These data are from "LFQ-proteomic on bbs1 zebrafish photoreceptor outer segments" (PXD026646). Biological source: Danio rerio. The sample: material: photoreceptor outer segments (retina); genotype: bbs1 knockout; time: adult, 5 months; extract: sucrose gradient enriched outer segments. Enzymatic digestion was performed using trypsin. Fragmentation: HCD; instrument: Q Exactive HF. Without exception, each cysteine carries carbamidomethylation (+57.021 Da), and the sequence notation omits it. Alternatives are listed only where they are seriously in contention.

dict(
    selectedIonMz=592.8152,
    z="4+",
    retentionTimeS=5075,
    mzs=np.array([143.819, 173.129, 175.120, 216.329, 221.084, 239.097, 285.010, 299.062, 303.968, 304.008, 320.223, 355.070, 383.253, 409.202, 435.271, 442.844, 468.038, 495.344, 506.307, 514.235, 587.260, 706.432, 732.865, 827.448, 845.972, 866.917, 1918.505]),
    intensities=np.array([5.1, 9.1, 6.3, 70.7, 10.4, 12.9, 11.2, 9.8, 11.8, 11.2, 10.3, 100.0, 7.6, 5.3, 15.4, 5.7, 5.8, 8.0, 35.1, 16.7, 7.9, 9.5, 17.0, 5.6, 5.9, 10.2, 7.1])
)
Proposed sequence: SLLHGEYVNLHNSPTSLAFLR
Certainty: 0.90
Calculated monoisotopic mass: 2367.2335 Da; Precursor mass error: -0.8 ppm; Explained intensity: 24%; Bonds covered: 5 of 20; From protein: Solute carrier family 3 member 2a (slc3a2a, F1QSI9); Residues: 395-415; Taxon: Danio rerio; Stretches of unproven order: S1-S13, P14-T15, S16-L17, F19-L20
Assigned peaks: {"175.120": "y1 +R", "435.271": "y3 +FL", "506.307": "y4 +A", "706.432": "y6 +SL", "732.865": "b13²⁺", "866.917": "b16-NH3²⁺", "173.129": "a2"}